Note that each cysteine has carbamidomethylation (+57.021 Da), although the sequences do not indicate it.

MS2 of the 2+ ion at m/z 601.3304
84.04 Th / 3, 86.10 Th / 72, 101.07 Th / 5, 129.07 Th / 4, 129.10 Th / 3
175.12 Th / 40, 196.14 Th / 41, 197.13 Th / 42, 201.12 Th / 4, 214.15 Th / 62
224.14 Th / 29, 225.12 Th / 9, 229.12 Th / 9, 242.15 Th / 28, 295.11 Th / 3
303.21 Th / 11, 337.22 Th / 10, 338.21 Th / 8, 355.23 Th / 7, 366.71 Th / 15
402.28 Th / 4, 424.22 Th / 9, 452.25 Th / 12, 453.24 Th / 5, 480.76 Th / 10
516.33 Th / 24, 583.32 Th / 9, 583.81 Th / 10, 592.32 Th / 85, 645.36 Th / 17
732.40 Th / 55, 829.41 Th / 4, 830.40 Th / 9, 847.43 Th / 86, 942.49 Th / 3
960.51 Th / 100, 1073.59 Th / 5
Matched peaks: 175.12 = y1+ +R, 303.21 = y2+ +K, 402.28 = y3+ +V, 516.33 = y4+ +N, 645.36 = y5+ +E, 732.40 = y6+ +S, 366.71 = y6++, 847.43 = y7+ +D, 424.22 = y7++, 960.51 = y8+ +L, 480.76 = y8++, 1073.59 = y9+ +L, 242.15 = b2+ +QL, 355.23 = b3+ +L, 829.41 = y7-H2O+, 830.40 = y7-NH3+, 942.49 = y8-H2O+, 224.14 = b2-H2O+, 225.12 = b2-NH3+, 337.22 = b3-H2O+, 338.21 = b3-NH3+, 452.25 = b4-H2O+, 453.24 = b4-NH3+, 101.07 = a1+, 214.15 = a2+, 592.32 = precursor-H2O++, 201.12 = int LD-CO, 229.12 = int LD, 84.04 = Imm-E-H2O, 86.10 = Imm-L/I
Suggested sequence: QLLDSENVKR (very high)
Formula: C50H88N16O18
Calculated monoisotopic mass: 1200.6463 Da
Matched intensity: 87%
Cleavages seen: 9 of 9
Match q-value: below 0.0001
Protein: Chalcone-flavonone isomerase family protein (CHLRE_12g517100v5, A0A2K3D3T8)
Position in protein: 247-256
Observed mass: 1200.646 Da

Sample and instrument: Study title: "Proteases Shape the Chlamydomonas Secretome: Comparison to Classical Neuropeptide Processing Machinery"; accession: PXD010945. Organism of origin: Chlamydomonas reinhardtii. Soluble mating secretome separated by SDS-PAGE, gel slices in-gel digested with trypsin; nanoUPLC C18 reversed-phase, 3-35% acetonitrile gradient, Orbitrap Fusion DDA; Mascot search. Sample details: material: soluble secretome of mating gametes; extract: SDS-PAGE gel slice, tryptic digest. Proteins were proteolysed with trypsin. MS used: Orbitrap Fusion.